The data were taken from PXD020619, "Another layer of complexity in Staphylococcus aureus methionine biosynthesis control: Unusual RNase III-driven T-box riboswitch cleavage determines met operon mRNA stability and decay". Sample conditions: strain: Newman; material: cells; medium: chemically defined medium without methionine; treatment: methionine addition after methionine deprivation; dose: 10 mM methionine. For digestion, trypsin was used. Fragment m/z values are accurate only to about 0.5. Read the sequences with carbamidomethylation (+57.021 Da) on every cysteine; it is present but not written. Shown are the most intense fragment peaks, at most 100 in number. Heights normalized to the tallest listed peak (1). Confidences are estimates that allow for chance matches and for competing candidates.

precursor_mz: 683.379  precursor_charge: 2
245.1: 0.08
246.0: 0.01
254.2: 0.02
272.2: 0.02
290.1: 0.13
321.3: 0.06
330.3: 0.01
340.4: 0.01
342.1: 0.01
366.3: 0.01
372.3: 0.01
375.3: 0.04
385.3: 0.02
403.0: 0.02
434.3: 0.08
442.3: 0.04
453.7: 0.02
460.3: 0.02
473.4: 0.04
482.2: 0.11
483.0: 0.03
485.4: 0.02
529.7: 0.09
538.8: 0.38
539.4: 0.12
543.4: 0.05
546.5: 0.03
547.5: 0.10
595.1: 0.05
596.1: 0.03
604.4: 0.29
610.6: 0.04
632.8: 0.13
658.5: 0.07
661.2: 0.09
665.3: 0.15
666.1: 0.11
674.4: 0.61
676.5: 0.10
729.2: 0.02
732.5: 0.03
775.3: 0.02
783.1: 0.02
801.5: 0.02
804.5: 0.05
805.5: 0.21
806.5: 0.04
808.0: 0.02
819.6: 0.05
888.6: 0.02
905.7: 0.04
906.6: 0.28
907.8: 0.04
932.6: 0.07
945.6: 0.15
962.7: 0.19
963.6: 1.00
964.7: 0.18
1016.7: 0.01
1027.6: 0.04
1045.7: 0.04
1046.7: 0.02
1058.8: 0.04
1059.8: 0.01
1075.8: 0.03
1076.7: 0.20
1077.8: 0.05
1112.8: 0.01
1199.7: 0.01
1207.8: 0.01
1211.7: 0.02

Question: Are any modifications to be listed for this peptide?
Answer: Yes, it bears a heavy SILAC label on K11 and a heavy SILAC label on R12.

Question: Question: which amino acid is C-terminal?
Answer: Arginine, written R.

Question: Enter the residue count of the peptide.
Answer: 12 residues in total.

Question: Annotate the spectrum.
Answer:
321.3: y2+ +K[+8.0142]R[+10.0083]
434.3: y3+ +I
547.5: y4+ +I
676.5: y5+ +E
805.5: y6+ +E
906.6: y7+ +T
963.6: y8+ +G
482.2: y8++
1076.7: y9+ +L
538.8: y9++
604.4: y10++ +M
632.8: y11++ +G
290.1: b3+ +TGM
460.3: b5+ +LG
932.6: b9+
1045.7: b10+ +I
658.5: y5-H2O+
888.6: y7-H2O+
945.6: y8-H2O+
1058.8: y9-H2O+
272.2: b3-H2O+
442.3: b5-H2O+
543.4: b6-H2O+
801.5: b8-H2O+
1027.6: b10-H2O+
375.3: a4+
674.4: p-H2O++
806.5: y6+ 13C
907.8: y7+ 13C
964.7: y8+ 13C
1046.7: b10+ 13C
1059.8: y9-H2O+ 13C
1077.8: y9+ 13C

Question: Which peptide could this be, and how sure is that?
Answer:
- TGMLGTEEIIK[+8.0142]R[+10.0083] - 0.99

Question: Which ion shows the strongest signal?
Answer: The signal at m/z 963.6 corresponds to y8+, namely the last 8 residues (GTEEIIKR), charge 1+.

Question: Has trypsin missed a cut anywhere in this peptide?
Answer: There are none.